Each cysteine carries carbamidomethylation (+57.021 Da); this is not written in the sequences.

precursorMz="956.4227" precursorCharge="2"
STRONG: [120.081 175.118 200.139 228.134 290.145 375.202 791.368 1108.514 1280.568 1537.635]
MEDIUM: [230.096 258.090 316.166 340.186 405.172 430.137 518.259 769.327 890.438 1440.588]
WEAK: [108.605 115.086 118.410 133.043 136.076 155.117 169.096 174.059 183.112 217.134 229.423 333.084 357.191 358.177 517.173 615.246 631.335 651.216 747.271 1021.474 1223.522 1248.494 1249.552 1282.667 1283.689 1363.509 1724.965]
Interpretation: NLFPCGDSMVCIIDDR (high)
Calculated mass: 1910.8325 Da | Bonds covered: 14 of 15 | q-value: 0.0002 | Measured neutral mass: 1910.831 Da
Peak identities:
imm(F) 120.081
imm(C(cam)) 133.043
y1 175.118
a2 200.139
b2 228.134
int(PC-CO) 230.096
int(PC) 258.090
y2 290.145
int(CGD) 333.084
b3-H2O 357.191
b3-NH3 358.177
b3 375.202
y3 405.172
int(PCGD) 430.137
int(PCGDS) 517.173
y4 518.259
y5 631.335
y13 2+ 769.327
y6 791.368
y7 890.438
y8 1021.474
y9 1108.514
y10 1223.522
y11 1280.568
y12 1440.588
y13 1537.635

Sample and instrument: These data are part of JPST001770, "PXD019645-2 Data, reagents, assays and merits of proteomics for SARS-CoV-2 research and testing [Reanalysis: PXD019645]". The enzyme used for digestion was trypsin. These spectra were measured on Orbitrap Fusion Lumos.